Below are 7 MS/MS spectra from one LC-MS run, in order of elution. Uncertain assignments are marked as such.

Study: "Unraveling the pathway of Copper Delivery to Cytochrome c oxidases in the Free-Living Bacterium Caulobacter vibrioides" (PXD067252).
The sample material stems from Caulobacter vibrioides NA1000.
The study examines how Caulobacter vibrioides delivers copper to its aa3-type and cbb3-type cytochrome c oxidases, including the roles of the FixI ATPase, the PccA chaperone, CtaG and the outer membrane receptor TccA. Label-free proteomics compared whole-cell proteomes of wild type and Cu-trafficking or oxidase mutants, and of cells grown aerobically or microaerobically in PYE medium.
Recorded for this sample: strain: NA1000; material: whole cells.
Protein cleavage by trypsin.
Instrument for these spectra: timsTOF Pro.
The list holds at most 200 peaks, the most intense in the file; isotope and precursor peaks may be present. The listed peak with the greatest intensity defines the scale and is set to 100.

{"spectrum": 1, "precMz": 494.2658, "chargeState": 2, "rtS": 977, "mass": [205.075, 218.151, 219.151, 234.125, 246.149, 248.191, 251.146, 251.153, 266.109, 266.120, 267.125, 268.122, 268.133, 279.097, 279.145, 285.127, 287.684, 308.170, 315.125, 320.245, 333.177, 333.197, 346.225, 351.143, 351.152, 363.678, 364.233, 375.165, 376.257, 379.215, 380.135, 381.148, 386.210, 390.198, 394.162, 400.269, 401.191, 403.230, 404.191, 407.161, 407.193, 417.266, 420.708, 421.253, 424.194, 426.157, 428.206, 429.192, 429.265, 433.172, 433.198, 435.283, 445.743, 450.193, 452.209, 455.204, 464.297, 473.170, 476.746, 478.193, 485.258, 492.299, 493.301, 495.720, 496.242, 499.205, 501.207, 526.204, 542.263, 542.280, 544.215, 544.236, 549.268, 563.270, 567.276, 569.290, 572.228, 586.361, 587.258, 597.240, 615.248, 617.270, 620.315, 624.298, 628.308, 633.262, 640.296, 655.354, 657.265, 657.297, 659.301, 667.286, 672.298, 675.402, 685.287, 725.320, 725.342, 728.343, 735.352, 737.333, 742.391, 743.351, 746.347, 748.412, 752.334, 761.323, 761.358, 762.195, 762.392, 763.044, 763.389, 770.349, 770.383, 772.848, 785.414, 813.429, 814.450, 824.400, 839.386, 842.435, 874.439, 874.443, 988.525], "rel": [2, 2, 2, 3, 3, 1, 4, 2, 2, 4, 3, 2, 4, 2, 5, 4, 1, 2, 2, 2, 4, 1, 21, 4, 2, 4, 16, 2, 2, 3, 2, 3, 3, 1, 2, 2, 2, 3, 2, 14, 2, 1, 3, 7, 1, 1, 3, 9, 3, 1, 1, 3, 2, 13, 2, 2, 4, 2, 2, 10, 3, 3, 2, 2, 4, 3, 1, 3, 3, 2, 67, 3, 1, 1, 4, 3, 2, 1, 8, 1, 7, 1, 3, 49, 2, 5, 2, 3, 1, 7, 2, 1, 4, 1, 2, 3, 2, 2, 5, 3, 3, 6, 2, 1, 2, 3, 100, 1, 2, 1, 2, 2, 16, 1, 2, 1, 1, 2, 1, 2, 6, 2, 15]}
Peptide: LIHGAYDAK
Confidence: firm
Close rivals: nothing close
Elemental formula: C45H70N12O13
Assigned peaks: 218.151 y2, 333.177 y3, 496.242 y4, 567.276 y5, 624.298 y6, 761.358 y7, 874.443 y8, 364.233 b3, 421.253 b4, 492.299 b5, 655.354 b6, 770.383 b7, 549.268 y5-H2O, 743.351 y7-H2O, 346.225 b3-H2O, 464.297 a5, 742.391 a7, 485.258 parent-H2O²⁺, 279.097 YD internal, 308.170 IHG internal

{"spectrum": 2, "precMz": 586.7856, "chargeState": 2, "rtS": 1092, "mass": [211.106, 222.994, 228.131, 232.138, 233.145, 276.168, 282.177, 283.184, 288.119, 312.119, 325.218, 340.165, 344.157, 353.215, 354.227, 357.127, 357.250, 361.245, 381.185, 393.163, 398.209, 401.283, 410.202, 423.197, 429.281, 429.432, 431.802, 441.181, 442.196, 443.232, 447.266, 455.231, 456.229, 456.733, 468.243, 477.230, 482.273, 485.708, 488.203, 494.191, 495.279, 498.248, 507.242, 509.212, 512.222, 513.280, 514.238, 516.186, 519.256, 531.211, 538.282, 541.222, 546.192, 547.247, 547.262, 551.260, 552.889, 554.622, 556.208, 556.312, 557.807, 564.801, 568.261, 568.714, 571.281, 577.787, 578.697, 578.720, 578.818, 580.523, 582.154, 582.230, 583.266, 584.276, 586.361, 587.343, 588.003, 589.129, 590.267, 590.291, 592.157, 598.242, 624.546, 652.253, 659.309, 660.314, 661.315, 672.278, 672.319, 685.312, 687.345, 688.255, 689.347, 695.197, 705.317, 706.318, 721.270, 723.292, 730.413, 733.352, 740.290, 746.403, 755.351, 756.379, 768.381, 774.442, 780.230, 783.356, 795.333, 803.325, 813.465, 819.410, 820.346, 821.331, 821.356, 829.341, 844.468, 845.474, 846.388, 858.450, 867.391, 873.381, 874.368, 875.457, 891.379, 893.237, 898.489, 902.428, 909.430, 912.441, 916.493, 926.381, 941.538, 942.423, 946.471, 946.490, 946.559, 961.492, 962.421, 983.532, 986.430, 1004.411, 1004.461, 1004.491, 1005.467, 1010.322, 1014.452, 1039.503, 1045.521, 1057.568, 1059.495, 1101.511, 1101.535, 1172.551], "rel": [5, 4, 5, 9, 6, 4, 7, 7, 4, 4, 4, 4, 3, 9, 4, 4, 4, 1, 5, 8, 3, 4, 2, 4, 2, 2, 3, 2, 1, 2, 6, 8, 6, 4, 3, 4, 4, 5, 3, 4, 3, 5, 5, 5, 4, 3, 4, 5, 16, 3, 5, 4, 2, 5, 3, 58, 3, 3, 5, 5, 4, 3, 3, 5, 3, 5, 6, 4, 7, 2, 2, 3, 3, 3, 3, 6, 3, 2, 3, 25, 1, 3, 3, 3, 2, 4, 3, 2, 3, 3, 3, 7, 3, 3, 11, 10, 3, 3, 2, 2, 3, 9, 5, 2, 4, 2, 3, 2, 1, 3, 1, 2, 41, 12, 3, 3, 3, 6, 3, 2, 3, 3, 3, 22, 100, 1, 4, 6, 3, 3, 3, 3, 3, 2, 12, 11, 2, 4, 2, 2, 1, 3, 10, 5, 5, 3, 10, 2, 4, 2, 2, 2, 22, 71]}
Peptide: APIADN[Deamidated]ATADGR
Confidence: good
Close rivals: nothing close
Elemental formula: C47H77N15O20
Assigned peaks: 232.138 y2, 519.256 y5, 590.291 y6, 705.317 y7, 820.346 y8, 891.379 y9, 1004.461 y10, 1101.535 y11, 551.260 y11²⁺, 282.177 b3, 353.215 b4, 468.243 b5, 583.266 b6, 755.351 b8, 344.157 y7-H2O²⁺, 803.325 y8-NH3, 873.381 y9-H2O, 874.368 y9-NH3, 1172.551 parent, 288.119 N[Deamidated]AT internal, 821.356 y8 isotope, 1005.467 y10 isotope

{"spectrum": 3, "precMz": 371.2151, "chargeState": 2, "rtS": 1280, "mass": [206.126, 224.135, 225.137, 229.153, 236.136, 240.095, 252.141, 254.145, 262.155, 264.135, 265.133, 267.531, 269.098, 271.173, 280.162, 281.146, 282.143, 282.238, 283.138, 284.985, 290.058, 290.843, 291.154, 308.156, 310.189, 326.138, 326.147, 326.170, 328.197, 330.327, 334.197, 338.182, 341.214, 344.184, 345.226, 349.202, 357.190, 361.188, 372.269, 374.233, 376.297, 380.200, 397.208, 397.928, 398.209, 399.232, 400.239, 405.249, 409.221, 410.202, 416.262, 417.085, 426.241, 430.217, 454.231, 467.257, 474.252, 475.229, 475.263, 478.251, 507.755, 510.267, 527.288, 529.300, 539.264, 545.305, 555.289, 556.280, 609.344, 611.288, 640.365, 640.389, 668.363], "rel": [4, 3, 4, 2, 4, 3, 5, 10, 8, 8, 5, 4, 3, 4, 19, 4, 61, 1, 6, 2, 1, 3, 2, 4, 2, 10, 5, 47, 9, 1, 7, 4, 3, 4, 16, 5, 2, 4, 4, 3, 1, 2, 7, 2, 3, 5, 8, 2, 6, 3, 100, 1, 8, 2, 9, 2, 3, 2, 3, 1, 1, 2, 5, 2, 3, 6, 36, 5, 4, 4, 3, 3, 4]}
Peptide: T[Dehydrated]LEAGLR
Confidence: fair
Close rivals: TLE[Dehydrated]AGLR [speculative]
Too few site-determining ions to place the modification firmly.
Assigned peaks for the leading candidate: 345.226 y3, 416.262 y4, 545.305 y5, 326.170 b3, 397.208 b4, 454.231 b5, 328.197 y3-NH3, 399.232 y4-NH3, 527.288 y5-H2O, 398.209 b4 isotope

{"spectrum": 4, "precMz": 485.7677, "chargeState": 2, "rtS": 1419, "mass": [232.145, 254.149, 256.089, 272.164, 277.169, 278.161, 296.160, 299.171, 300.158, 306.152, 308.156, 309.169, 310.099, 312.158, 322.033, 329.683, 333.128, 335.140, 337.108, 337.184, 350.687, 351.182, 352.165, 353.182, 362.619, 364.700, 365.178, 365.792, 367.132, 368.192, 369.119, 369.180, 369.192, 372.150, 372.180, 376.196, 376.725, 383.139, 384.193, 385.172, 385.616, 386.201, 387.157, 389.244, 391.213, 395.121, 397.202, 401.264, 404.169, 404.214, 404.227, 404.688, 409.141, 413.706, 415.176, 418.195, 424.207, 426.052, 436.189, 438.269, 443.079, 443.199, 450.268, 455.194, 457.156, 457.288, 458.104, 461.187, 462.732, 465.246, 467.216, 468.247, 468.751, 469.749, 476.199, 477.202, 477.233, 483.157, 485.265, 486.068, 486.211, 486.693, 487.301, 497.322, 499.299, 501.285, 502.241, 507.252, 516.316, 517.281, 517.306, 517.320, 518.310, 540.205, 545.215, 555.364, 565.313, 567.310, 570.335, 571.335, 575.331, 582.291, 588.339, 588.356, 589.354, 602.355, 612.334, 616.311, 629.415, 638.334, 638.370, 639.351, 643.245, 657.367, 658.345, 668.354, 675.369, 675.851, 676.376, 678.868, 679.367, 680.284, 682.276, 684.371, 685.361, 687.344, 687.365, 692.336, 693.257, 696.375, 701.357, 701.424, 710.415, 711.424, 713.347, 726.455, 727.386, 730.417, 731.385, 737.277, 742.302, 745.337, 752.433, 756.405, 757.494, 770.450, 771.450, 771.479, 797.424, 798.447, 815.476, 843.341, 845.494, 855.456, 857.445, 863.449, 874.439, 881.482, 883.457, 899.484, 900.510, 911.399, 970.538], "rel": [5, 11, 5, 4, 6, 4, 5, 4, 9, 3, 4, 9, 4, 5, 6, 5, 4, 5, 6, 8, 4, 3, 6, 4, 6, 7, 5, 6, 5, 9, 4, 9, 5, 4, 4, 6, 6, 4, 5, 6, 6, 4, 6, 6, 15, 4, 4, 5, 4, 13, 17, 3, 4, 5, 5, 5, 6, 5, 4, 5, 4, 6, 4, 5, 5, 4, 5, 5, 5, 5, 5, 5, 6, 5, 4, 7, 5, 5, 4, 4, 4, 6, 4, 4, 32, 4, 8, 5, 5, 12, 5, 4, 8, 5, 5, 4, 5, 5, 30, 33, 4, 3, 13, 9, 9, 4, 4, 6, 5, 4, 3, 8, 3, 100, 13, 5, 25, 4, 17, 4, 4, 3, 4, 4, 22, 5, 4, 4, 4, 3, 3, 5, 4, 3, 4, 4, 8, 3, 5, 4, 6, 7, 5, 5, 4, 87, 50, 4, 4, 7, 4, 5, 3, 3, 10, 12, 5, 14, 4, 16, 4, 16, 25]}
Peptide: AEIS[Dehydrated]ALQTR
Confidence: fair
Close rivals: AEISALQT[Dehydrated]R [speculative]
Too few site-determining ions to place the modification firmly.
Assigned peaks for the leading candidate: 404.227 y3, 517.306 y4, 588.339 y5, 657.367 y6, 770.450 y7, 899.484 y8, 567.310 b6, 499.299 y4-H2O, 570.335 y5-H2O, 639.351 y6-H2O, 752.433 y7-H2O, 376.725 y7-H2O²⁺, 881.482 y8-H2O, 296.160 b3-H2O, 365.178 b4-H2O, 254.149 IS[Dehydrated]A internal, 771.450 y7 isotope

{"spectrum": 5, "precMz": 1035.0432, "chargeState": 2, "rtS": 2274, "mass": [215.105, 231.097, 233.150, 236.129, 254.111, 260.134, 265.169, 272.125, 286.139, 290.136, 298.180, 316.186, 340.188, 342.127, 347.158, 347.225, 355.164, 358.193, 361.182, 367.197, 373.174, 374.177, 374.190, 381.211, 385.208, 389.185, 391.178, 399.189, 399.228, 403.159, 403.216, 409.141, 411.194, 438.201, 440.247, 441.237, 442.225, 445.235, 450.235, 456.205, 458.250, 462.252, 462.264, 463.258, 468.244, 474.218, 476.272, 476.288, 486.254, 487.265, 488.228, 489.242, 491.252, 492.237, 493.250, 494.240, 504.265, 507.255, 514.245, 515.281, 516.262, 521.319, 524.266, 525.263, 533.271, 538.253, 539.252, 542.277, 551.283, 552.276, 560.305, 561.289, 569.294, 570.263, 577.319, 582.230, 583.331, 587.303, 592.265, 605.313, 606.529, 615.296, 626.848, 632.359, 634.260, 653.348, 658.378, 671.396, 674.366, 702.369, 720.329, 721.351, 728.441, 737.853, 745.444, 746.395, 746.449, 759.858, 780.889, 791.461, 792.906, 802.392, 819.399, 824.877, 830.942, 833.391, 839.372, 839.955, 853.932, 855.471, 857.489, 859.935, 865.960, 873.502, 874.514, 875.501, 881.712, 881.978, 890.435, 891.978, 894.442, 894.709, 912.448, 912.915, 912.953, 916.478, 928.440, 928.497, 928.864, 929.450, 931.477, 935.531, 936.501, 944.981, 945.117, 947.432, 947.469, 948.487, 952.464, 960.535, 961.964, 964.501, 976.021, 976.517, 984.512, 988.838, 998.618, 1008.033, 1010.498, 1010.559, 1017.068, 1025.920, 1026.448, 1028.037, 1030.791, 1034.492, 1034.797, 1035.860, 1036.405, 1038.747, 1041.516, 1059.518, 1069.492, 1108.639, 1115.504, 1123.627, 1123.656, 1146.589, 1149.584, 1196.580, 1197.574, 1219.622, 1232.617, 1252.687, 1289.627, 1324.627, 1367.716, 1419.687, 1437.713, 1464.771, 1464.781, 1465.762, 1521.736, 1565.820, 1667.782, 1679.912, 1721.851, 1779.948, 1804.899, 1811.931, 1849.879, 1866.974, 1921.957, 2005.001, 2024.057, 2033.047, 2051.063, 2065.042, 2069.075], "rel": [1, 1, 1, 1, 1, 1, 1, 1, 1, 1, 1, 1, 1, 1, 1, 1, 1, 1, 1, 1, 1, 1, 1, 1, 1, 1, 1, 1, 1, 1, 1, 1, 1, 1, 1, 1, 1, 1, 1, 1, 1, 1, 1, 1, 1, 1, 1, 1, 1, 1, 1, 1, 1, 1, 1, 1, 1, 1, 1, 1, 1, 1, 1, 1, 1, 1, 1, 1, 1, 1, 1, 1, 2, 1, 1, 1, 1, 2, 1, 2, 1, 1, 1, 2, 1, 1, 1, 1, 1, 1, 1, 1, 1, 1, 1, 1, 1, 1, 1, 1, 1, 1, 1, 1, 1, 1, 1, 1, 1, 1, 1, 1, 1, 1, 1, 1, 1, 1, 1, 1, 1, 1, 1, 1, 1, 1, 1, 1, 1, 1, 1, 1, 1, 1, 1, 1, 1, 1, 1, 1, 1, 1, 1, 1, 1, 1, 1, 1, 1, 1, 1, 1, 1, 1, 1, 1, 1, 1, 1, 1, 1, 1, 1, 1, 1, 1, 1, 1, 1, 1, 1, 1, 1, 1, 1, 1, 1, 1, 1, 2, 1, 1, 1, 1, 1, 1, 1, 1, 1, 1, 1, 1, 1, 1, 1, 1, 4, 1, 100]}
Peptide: TTSTLTPDEIHQLGLDTVK
Confidence: good
Close rivals: nothing close
Elemental formula: C89H149N23O33
Assigned peaks: 347.225 y3, 462.252 y4, 632.359 y6, 745.444 y7, 873.502 y8, 1010.559 y9, 1252.687 y11, 626.848 y11²⁺, 1367.716 y12, 1464.771 y13, 1565.820 y14, 839.955 y15²⁺, 1779.948 y16, 1866.974 y17, 984.512 y18²⁺, 290.136 b3, 391.178 b4, 504.265 b5, 605.313 b6, 702.369 b7, 1059.518 b10, 1196.580 b11, 1324.627 b12, 1437.713 b13, 912.448 b17²⁺, 830.942 y15-H2O²⁺, 272.125 b3-H2O, 373.174 b4-H2O, 486.254 b5-H2O, 587.303 b6-H2O, 1041.516 b10-H2O, 476.272 a5, 577.319 a6, 674.366 a7, 2069.075 parent, 374.177 b4-H2O isotope, 746.449 y7 isotope, 874.514 y8 isotope, 912.953 b17²⁺ isotope, 1197.574 b11 isotope

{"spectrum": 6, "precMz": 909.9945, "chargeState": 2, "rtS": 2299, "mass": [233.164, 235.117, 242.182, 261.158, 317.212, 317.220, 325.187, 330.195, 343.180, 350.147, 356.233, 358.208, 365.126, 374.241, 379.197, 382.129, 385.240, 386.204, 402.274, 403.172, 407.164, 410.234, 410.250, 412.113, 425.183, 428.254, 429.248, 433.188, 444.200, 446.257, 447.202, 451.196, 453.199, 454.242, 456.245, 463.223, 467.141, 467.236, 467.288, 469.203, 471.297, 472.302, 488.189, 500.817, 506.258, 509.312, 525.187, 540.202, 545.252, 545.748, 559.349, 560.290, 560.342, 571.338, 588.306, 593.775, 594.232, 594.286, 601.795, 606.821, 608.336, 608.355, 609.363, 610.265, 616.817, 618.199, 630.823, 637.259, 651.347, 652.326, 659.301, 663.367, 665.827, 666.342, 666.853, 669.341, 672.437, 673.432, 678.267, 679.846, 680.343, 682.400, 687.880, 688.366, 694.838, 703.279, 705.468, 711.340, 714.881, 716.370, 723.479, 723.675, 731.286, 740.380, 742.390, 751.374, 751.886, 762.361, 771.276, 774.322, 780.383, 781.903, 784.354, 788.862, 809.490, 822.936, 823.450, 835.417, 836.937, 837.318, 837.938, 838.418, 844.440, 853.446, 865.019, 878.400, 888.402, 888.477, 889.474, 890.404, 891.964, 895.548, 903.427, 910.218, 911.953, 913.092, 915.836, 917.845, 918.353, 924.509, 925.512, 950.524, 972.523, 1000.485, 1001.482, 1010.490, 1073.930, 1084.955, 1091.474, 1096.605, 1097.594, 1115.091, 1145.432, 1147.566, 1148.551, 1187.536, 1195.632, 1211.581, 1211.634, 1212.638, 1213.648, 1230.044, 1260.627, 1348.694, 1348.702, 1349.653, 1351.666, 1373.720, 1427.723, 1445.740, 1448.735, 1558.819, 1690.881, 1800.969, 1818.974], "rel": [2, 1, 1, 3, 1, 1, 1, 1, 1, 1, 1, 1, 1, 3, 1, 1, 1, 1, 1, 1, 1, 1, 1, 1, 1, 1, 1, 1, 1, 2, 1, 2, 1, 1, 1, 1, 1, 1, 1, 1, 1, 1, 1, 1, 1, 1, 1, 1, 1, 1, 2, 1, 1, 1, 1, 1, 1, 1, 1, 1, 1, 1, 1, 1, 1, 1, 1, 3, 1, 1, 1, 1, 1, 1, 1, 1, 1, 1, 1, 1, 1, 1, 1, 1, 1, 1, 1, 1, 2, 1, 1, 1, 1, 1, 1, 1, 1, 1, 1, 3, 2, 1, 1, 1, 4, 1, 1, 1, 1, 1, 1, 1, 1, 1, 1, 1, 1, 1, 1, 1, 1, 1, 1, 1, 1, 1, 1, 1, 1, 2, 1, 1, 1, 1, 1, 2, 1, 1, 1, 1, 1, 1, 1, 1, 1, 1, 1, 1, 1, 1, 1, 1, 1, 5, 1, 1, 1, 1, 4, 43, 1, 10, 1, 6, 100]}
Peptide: LFLPHDTADHIIEGLK
Confidence: firm
Close rivals: nothing close
Elemental formula: C84H131N21O24
Assigned peaks: 317.220 y3, 446.257 y4, 559.349 y5, 672.437 y6, 809.490 y7, 924.509 y8, 1096.605 y10, 1211.634 y11, 1348.694 y12, 1445.740 y13, 1558.819 y14, 853.446 y15²⁺, 261.158 b2, 374.241 b3, 471.297 b4, 608.355 b5, 1010.490 b9, 1147.566 b10, 1260.627 b11, 630.823 b11²⁺, 1373.720 b12, 751.886 b13²⁺, 780.383 b14²⁺, 836.937 b15²⁺, 428.254 y4-H2O, 454.242 y8-NH3²⁺, 665.827 y12-H2O²⁺, 666.342 y12-NH3²⁺, 1427.723 y13-H2O, 844.440 y15-H2O²⁺, 356.233 b3-H2O, 233.164 a2, 1818.974 parent, 235.117 PH internal, 350.147 PHD internal, 358.208 FLP internal, 637.259 PHDTAD internal, 925.512 y8 isotope, 1212.638 y11 isotope, 1213.648 y11 2nd isotope

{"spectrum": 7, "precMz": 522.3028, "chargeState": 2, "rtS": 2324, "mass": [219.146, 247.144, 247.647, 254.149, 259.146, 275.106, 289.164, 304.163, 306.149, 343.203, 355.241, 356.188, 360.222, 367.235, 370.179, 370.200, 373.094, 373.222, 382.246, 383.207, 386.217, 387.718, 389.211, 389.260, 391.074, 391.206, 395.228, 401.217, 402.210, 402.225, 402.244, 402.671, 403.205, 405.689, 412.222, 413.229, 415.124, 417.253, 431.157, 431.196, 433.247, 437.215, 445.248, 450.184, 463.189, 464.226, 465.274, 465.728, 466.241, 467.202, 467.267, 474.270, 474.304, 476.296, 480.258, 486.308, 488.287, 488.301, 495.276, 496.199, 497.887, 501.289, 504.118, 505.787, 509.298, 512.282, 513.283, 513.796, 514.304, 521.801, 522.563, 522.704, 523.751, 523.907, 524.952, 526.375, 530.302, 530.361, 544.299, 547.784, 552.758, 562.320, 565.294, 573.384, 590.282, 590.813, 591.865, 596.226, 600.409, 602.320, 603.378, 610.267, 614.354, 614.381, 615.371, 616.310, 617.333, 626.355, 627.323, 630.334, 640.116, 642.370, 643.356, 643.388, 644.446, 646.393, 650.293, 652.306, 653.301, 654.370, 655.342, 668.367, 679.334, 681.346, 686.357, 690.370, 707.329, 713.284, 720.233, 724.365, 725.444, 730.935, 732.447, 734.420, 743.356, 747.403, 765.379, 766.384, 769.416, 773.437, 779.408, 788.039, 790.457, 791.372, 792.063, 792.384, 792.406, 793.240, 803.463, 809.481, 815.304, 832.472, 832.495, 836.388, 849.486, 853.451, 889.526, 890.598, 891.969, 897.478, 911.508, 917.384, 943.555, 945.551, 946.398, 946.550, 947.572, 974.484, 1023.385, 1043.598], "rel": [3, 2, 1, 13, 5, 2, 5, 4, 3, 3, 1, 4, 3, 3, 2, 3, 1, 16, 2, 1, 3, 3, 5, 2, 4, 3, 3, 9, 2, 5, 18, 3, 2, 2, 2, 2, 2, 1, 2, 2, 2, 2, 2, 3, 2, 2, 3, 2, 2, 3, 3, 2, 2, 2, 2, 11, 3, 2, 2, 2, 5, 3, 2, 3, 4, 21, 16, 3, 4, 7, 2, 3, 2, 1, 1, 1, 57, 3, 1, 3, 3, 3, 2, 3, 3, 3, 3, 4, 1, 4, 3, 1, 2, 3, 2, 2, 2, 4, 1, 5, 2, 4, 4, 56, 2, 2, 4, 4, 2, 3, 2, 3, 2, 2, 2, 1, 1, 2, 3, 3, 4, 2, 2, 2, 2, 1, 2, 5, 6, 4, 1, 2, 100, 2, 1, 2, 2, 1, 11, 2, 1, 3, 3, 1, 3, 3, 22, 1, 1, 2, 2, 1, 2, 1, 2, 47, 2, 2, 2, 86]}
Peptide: PGVFIQLGGR
Confidence: firm
Close rivals: nothing close
Elemental formula: C48H78N14O12
Assigned peaks: 289.164 y3, 402.244 y4, 530.302 y5, 643.388 y6, 790.457 y7, 889.526 y8, 946.550 y9, 254.149 b3, 401.217 b4, 514.304 b5, 642.370 b6, 626.355 y6-NH3, 773.437 y7-NH3, 383.207 b4-H2O, 373.222 a4, 486.308 a5, 513.796 parent-NH3²⁺, 1043.598 parent, 247.144 VF internal, 304.163 GVF internal, 417.253 GVFI internal, 488.287 VFIQ internal, 402.225 b4 isotope